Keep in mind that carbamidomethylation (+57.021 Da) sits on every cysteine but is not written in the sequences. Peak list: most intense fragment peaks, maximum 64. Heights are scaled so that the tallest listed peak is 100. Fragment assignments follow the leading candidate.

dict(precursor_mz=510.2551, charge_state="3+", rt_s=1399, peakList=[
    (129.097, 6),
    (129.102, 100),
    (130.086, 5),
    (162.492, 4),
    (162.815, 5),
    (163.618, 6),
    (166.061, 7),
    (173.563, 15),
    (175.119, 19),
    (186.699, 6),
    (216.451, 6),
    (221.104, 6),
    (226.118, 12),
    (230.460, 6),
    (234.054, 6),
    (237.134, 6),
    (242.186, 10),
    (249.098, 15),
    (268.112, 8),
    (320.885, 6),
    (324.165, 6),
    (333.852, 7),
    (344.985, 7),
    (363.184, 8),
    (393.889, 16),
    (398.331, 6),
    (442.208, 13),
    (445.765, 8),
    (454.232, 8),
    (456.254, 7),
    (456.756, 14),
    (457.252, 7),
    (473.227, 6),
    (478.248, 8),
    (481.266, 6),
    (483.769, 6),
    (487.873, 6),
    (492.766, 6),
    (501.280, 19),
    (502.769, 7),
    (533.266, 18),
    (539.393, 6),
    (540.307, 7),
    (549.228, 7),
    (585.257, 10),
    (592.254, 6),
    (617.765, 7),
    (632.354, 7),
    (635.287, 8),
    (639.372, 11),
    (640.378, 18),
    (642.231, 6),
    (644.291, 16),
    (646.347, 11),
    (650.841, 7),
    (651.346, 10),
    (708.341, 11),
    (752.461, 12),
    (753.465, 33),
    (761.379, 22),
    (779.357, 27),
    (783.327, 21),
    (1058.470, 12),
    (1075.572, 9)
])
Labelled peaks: y1+ 175.119, y4+ 533.266, y5+ 646.347, y6+ 761.379, y8+ 1058.470, y10++ 644.291, y11++ 708.341, b2+ 242.186, b7++ 442.208, y9-NH3++ 585.257, y10-H2O++ 635.287
Putative IDs: {"LKTQCHDLTQER": "confident, 99%"}
Modified residues: only the fixed ones
Monoisotopic mass: 1527.7464 Da
Mass error: -1.9 ppm
Matched intensity: 21%
Cleavages seen: 7 of 11
Measured neutral mass: 1527.743 Da
Stretches of unproven order: T3-Q4, C5-H6, T9-E11

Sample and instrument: The protease used was trypsin. The measurements were made on Orbitrap Fusion.